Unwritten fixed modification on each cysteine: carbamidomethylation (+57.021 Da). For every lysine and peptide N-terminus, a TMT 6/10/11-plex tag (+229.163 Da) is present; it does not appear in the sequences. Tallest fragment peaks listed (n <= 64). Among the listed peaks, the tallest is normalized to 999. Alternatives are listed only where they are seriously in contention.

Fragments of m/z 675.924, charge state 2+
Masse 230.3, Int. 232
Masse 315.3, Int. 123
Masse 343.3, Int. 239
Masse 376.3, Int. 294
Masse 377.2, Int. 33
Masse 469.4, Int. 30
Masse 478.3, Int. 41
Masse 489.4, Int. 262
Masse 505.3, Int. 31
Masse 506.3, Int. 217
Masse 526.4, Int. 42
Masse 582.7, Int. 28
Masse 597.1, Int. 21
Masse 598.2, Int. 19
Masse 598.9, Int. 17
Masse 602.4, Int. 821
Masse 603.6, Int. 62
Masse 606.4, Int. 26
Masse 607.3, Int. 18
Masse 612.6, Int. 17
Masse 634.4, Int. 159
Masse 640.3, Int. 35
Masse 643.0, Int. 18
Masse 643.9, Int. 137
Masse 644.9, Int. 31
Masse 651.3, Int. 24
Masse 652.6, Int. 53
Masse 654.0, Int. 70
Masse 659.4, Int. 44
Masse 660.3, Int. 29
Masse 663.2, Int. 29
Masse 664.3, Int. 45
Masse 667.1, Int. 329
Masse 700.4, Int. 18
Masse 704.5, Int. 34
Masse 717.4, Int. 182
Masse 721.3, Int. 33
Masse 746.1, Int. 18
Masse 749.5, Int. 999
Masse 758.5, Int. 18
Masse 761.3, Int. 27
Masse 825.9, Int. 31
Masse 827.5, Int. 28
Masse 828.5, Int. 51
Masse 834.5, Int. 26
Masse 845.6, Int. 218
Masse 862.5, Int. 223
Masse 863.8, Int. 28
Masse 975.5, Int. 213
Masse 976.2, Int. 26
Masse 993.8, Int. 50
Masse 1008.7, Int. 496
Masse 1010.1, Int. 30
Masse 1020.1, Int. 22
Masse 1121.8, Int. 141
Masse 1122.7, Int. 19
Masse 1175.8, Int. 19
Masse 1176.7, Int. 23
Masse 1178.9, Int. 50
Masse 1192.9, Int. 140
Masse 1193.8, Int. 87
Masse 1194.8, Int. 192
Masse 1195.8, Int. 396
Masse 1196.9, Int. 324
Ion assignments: [(315.3, "a1"), (343.3, "b1"), (376.3, "y1"), (377.2, "y1 13C"), (478.3, "a2"), (489.4, "y2"), (506.3, "b2"), (602.4, "y3"), (603.6, "y3 13C"), (606.4, "a3"), (634.4, "b3"), (667.1, "prec-H2O(2+)"), (717.4, "y4"), (749.5, "b4"), (827.5, "y5-H2O"), (828.5, "y5-NH3"), (834.5, "a5"), (845.6, "y5"), (862.5, "b5"), (975.5, "b6"), (1008.7, "y6")]
Assignment: LYQDILK
Match probability: 99%
PTMs: only the fixed ones; Molecular formula: C58[13C]8H109N11[15N]2O16; Explained intensity: 65%; Backbone bonds with an ion: 6 of 6; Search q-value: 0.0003; From protein: tRNA pseudouridine(55) synthase (PAPYR_1511, A0ABQ8UVR5); Observed mass: 1349.833 Da; Residues the ladder does not order: none

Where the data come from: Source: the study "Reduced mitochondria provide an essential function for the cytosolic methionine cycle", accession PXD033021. The sample was sourced from Paratrimastix pyriformis. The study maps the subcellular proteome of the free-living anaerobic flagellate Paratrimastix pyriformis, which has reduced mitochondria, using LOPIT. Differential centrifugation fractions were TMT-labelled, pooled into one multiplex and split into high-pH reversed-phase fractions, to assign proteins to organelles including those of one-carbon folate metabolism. Sample conditions: material: cells; tmt channels: differential centrifugation subcellular fractions (LOPIT). The digestion used trypsin. Instrument = Orbitrap Fusion; fragmentation = CID. The fragment scans are low resolution (about ±0.5 m/z).